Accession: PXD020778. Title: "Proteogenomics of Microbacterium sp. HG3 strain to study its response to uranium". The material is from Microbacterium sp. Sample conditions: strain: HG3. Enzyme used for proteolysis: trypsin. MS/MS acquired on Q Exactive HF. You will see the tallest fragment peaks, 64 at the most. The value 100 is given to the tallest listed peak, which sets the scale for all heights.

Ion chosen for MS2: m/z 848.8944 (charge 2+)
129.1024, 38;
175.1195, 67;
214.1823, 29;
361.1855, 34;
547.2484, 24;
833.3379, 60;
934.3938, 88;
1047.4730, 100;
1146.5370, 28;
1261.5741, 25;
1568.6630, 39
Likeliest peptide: KGSYDVLTGNDADADR [almost certain, 99%]
Mods: none; Molecular formula: C69H109N21O29; Calculated monoisotopic mass: 1695.7700 Da; Error: +2.5 ppm; Bonds covered: 9 of 15; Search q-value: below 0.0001; Neutral mass: 1695.774 Da; Stretches of unproven order: G2-Y4, G9-D11, A12-D13, A14-D15
Identified fragments:
175.1195 y1+
361.1855 y3+
547.2484 y5+
833.3379 y8+
934.3938 y9+
1047.4730 y10+
1146.5370 y11+
1261.5741 y12+
1568.6630 y15+